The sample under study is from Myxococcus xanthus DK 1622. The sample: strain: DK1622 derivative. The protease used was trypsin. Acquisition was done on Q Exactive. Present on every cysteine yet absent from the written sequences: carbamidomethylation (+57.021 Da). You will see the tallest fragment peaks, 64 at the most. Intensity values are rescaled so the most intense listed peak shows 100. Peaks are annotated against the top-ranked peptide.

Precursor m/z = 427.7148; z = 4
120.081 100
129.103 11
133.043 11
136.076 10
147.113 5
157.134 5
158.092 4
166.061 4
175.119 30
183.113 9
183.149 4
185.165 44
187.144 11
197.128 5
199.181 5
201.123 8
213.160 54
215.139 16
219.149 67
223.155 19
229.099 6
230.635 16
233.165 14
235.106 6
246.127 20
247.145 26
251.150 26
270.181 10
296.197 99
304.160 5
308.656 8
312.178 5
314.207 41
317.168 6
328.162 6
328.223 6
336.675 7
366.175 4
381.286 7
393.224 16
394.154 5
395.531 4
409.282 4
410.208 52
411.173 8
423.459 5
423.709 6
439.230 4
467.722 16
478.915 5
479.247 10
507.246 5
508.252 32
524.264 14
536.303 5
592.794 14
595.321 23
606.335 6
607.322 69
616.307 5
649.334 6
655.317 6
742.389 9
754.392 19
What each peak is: 175.119 [y1], 304.160 [y2], 230.635 [y3^2], 336.675 [y5^2], 410.208 [y6^2], 467.722 [y7^2], 592.794 [y9^2], 395.531 [y9^3], 649.334 [y10^2], 478.915 [y11^3], 524.264 [b4], 158.092 [y1-NH3], 655.317 [y5-NH3], 328.162 [y5-NH3^2], 133.043 [a1], 246.127 [a2], 423.459 [p-NH3^4], 366.175 [HID internal], 120.081 [F immonium], 423.709 [p-NH3^4 13C]
Putative IDs: {"CLHLHIDFPDRER": 0.99}
Mods: only the fixed ones; Chemical formula: C74H114N24O21S; Intensity explained: 30%; Cleavages seen: 9 of 12; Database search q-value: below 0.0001; Protein match: ATPase, AAA family (MXAN_2989, Q1D825); Protein positions: 212-224; Organism: Myxococcus xanthus; Measured neutral mass: 1706.830 Da